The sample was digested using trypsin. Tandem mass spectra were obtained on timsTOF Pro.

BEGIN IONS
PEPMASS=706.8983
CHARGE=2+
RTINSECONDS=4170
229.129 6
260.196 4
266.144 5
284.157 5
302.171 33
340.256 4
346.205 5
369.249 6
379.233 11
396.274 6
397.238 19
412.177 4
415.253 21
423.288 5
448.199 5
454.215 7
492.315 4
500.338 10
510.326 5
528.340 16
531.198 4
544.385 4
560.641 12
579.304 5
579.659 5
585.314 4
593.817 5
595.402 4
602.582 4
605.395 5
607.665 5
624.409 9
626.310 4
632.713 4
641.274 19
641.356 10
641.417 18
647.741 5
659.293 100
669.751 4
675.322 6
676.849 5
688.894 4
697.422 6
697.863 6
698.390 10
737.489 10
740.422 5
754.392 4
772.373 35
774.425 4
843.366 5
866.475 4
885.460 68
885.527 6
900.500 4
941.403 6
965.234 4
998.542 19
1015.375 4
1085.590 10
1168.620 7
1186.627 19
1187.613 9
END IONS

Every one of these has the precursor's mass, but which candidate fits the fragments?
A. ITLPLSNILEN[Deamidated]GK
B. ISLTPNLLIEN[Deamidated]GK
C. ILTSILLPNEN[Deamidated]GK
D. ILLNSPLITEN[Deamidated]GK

C

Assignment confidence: probable, 85%
Other contenders: ILTSILLPN[Deamidated]ENGK [outside chance, 5%]
Peak annotations, assuming the first:
448.199: y4
659.293: y6
772.373: y7
885.460: y8
998.542: y9
1085.590: y10
1186.627: y11
593.817: y11++
415.253: b4
528.340: b5
641.417: b6
641.274: y6-H2O
1168.620: y11-H2O
641.356: y12-H2O++
397.238: b4-H2O
510.326: b5-H2O
500.338: a5
698.390: parent-NH3++
284.157: int(LTS-H2O)
302.171: int(LTS)
340.256: int(ILL)